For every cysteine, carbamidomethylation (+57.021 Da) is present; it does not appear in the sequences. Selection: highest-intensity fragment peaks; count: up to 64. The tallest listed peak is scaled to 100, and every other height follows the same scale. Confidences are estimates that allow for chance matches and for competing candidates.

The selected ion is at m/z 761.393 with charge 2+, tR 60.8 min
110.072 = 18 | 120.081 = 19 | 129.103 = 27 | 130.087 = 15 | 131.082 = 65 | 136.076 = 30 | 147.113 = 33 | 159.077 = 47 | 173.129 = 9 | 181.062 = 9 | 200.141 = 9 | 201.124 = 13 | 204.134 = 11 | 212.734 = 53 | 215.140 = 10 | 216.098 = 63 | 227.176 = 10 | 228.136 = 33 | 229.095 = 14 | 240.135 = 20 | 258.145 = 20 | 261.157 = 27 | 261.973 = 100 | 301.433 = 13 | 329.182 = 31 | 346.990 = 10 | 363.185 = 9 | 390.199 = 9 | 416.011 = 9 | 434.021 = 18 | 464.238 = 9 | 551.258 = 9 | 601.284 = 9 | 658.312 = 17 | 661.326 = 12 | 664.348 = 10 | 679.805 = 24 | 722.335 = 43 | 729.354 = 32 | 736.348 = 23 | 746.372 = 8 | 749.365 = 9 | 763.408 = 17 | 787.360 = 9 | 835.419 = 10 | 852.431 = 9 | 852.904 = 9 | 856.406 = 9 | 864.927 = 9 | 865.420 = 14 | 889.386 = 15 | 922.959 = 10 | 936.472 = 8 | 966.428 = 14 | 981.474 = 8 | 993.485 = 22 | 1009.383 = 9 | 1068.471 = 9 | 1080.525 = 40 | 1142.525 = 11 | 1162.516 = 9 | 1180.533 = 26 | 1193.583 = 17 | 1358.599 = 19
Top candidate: SQLLSGTLPSDEFK
Match probability: 0.99
Next best: nothing close
Modified residues: none | Calculated monoisotopic mass: 1520.7722 Da | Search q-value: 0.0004 | Organism: Danio rerio
Ion assignments:
110.072 = 18 <?> | 120.081 = 19 <imm F> | 129.103 = 27 <y1-H2O+> | 130.087 = 15 <y1-NH3+> | 131.082 = 65 <?> | 136.076 = 30 <?> | 147.113 = 33 <y1+> | 159.077 = 47 <?> | 173.129 = 9 <?> | 181.062 = 9 <?> | 200.141 = 9 <?> | 201.124 = 13 <?> | 204.134 = 11 <?> | 212.734 = 53 <?> | 215.140 = 10 <?> | 216.098 = 63 <b2+> | 227.176 = 10 <?> | 228.136 = 33 <?> | 229.095 = 14 <?> | 240.135 = 20 <LSG-H2O internal> | 258.145 = 20 <LSG internal> | 261.157 = 27 <?> | 261.973 = 100 <?> | 301.433 = 13 <?> | 329.182 = 31 <b3+> | 346.990 = 10 <?> | 363.185 = 9 <?> | 390.199 = 9 <?> | 416.011 = 9 <?> | 434.021 = 18 <?> | 464.238 = 9 <?> | 551.258 = 9 <?> | 601.284 = 9 <?> | 658.312 = 17 <?> | 661.326 = 12 <?> | 664.348 = 10 <?> | 679.805 = 24 <?> | 722.335 = 43 <y6+> | 729.354 = 32 <?> | 736.348 = 23 <?> | 746.372 = 8 <?> | 749.365 = 9 <?> | 763.408 = 17 <?> | 787.360 = 9 <?> | 835.419 = 10 <y7+> | 852.431 = 9 <?> | 852.904 = 9 <?> | 856.406 = 9 <?> | 864.927 = 9 <?> | 865.420 = 14 <?> | 889.386 = 15 <?> | 922.959 = 10 <?> | 936.472 = 8 <y8+> | 966.428 = 14 <?> | 981.474 = 8 <?> | 993.485 = 22 <y9+> | 1009.383 = 9 <?> | 1068.471 = 9 <?> | 1080.525 = 40 <y10+> | 1142.525 = 11 <?> | 1162.516 = 9 <?> | 1180.533 = 26 <?> | 1193.583 = 17 <y11+> | 1358.599 = 19 <?>

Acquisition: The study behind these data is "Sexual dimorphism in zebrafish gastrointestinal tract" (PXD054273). The sample was obtained from Danio rerio. Experimental condition: material: gastrointestinal tract. Digested with trypsin. The instrument in this experiment was Q Exactive HF; ions were fragmented by HCD.